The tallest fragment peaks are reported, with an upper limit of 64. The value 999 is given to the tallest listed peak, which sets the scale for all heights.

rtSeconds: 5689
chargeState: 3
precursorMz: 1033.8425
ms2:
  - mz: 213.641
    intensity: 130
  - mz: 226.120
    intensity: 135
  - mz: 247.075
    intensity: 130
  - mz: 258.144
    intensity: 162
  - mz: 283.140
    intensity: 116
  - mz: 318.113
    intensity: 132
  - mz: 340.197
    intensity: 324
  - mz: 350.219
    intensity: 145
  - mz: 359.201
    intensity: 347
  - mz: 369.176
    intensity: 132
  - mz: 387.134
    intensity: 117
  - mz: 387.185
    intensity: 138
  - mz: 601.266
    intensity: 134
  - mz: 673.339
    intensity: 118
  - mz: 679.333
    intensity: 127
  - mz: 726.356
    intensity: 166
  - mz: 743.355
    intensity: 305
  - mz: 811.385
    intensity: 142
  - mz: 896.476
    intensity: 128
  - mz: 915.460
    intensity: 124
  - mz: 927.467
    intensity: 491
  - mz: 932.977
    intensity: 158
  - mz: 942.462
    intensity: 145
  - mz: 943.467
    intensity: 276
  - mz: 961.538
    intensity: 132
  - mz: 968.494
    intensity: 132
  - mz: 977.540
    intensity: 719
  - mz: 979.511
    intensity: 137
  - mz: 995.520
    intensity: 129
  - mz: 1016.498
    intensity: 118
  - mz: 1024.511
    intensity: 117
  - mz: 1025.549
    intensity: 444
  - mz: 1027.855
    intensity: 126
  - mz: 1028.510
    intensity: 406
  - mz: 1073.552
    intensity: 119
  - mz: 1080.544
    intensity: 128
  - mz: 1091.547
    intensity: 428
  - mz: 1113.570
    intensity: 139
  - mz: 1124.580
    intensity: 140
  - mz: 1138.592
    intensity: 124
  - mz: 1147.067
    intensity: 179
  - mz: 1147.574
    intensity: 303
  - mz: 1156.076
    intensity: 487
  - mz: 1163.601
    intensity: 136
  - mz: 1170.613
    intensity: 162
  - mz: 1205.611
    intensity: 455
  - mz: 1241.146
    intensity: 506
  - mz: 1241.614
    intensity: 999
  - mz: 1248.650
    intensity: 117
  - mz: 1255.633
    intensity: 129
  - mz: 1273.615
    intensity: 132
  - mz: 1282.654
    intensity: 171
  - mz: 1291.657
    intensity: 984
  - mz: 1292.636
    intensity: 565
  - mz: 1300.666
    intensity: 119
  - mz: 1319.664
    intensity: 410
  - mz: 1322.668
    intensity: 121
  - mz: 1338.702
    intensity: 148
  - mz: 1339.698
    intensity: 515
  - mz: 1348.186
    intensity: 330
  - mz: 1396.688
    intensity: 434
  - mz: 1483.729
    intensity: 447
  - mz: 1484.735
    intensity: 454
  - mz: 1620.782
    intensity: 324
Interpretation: MN(deam)GTLTAVESFLTIHSGPEGLSIHDGTWK - secure, 99%
PTMs: deamidation on N2 | Molecular formula: C137H211N35O45S | Error: +1.2 ppm | Share of listed intensity explained: 45% | Backbone bonds with an ion: 14 of 28 | From protein: Saccharopine dehydrogenase-like oxidoreductase (SCCPDH, Q8NBX0) | Organism: Homo sapiens | Residues the ladder does not order: G3-T4, S10-I14, G17-E19, G20-L21, S22-I23, H24-K29
Annotation:
247.075 → b2
258.144 → int(GLS)
387.134 → b4-H2O
601.266 → b6-H2O
743.355 → y6
943.467 → y8
1027.855 → parent-H2O³⁺
1091.547 → y20²⁺
1113.570 → y10
1147.067 → y21-H2O²⁺
1147.574 → y21-NH3²⁺
1156.076 → y21²⁺
1205.611 → y22²⁺
1241.146 → y23²⁺
1282.654 → y24-H2O²⁺
1291.657 → y24²⁺
1339.698 → y25-NH3²⁺
1348.186 → y25²⁺
1396.688 → y13
1483.729 → y14
1484.735 → y28²⁺
1620.782 → y15

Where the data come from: In terms of species, the sample is from Homo sapiens. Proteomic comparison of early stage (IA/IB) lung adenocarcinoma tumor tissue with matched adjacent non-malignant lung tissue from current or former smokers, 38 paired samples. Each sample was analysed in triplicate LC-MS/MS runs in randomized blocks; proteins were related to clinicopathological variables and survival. Experimental condition: material: lung tissue; clinical group: lung adenocarcinoma tumor; method: nanoLC-MS/MS, Q Exactive Plus, data-dependent, label-free. Proteins were cut into peptides with trypsin. Fragmented by HCD.